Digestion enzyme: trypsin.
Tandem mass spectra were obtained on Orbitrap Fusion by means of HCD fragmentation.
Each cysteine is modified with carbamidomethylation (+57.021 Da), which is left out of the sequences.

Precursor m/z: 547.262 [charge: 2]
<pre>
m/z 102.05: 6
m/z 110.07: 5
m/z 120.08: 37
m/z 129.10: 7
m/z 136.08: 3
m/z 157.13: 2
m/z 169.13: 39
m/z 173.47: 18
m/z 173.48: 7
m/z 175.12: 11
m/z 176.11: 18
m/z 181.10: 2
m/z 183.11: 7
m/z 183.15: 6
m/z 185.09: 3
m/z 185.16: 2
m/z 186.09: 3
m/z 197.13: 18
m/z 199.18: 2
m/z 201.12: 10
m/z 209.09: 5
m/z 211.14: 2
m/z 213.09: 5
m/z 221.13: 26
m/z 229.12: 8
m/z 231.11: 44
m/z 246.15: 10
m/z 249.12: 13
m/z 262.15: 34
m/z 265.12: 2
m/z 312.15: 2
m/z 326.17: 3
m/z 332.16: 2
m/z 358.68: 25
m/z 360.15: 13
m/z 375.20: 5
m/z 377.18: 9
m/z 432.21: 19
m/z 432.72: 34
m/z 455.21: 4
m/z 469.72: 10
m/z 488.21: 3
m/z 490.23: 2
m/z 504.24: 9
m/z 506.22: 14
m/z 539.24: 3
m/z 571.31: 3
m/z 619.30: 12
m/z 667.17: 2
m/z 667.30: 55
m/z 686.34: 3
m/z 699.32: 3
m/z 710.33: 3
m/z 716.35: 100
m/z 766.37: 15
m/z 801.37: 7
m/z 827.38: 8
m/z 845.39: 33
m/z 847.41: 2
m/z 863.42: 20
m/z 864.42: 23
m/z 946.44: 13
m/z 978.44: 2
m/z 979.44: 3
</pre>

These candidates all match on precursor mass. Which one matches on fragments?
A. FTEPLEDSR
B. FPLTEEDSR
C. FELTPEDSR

FTEPLEDSR (A). Matching the b and y ions to the spectrum gives 10 for A, 5 for B and 5 for C.

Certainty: 0.99
Fragment ions:
175.12 y1
262.15 y2
377.18 y3
506.22 y4
619.30 y5
716.35 y6
358.68 y6^2+
845.39 y7
946.44 y8
249.12 b2
488.21 y4-18
827.38 y7-18
231.11 b2-18
360.15 b3-18
221.13 a2
183.15 internal PL-28
211.14 internal PL
455.21 internal PLED
102.05 Imm-E
120.08 Imm-F
Apparently also in the isolation window: LDPVYEEAR (2+), giving b2 229.12, y2 246.15, b3 326.17, y3 375.20, y4 504.24, y5 667.30, y6 766.37, y7 863.42